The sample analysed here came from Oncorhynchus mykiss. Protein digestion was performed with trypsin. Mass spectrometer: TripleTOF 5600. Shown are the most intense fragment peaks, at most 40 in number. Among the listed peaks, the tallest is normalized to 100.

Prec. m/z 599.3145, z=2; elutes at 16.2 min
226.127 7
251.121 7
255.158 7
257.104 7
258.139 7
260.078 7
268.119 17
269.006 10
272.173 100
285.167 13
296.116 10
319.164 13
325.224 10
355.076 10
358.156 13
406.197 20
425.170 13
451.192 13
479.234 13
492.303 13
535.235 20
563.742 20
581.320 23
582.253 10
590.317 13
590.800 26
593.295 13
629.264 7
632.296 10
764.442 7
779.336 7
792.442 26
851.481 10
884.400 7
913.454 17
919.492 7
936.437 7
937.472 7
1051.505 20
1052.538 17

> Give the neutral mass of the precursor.
1196.614 Da, obtained as 2 × (m/z − 1.00728).

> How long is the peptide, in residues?
The peptide has 11 residues.

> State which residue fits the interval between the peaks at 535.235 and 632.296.
Peak-to-peak difference 97.061; matches proline (P), residue mass 97.053.

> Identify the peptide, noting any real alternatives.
{"QRPLAPESGDK": "very high, 99%"}

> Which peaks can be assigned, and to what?
m/z 268.119: y5^2+
m/z 285.167: b2
m/z 319.164: y3
m/z 406.197: y4
m/z 535.235: y5
m/z 590.317: precursor-18^2+
m/z 590.800: precursor-17^2+
m/z 632.296: y6
m/z 764.442: a7
m/z 792.442: b7
m/z 913.454: y9
m/z 1051.505: b10
m/z 1052.538: y10-17

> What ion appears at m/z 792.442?
The peak at m/z 792.442 comes from b7, that is, the first 7 residues (QRPLAPE), charge 1+.

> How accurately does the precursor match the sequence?
The m/z should be 599.3148 in theory, so the error is -0.4 ppm.

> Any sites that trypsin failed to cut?
No missed sites.

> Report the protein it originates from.
Cell division control protein 42 homolog (A0A8K9UJV3), residues 176 to 186 (shared; other genes: 6).